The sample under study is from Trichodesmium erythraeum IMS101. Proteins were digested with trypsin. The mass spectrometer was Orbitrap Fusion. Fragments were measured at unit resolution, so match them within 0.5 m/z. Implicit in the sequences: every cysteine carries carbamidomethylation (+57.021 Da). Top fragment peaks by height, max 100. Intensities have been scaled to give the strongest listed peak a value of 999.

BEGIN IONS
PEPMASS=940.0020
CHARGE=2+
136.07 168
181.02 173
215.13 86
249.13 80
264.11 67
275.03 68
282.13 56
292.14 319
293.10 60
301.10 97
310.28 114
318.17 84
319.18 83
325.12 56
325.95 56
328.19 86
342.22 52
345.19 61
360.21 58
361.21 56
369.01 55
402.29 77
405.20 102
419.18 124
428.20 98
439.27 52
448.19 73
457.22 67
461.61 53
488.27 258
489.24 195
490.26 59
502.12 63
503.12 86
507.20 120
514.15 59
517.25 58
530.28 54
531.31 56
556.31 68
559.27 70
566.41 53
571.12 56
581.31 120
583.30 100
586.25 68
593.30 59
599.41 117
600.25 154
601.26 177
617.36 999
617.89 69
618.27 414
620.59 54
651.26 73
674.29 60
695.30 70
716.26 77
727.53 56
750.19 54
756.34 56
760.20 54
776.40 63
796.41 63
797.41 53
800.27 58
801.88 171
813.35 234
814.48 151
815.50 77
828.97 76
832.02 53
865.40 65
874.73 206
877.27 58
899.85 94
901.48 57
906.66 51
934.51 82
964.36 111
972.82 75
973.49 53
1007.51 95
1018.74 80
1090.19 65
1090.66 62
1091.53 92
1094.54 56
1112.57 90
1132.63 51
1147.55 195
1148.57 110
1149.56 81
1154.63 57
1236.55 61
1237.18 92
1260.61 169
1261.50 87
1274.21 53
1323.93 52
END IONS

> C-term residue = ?
The residue is lysine (K).

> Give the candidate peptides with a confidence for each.
YQITILGGGYPVPTTNGK [near certain, 99%]

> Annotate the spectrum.
264.11 a(2); 275.03 b(2)-17; 292.14 b(2); 301.10 y(3)-17; 318.17 y(3); 405.20 b(3); 419.18 y(4); 488.27 b(4)-18; 517.25 y(10)^2+; 600.25 y(6)-17; 601.26 b(5)-18; 617.36 y(6); 716.26 y(7); 796.41 y(8)-17; 813.35 y(8); 814.48 y(8) M+1; 1090.66 y(11); 1147.55 y(12); 1148.57 y(12) M+1; 1260.61 y(13); 1261.50 y(13) M+1

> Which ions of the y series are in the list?
y3, y4, y6, y7, y8, y10, y11, y12 and y13.

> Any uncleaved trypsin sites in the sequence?
The peptide contains none.

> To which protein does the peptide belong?
Nitrilase/cyanide hydratase and apolipoprotein N-acyltransferase (Tery_1632, Q115B6), residues 76 to 93.

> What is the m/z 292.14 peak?
The ion observed at m/z 292.14 is b(2). It represents the first 2 residues (YQ), charge 1+.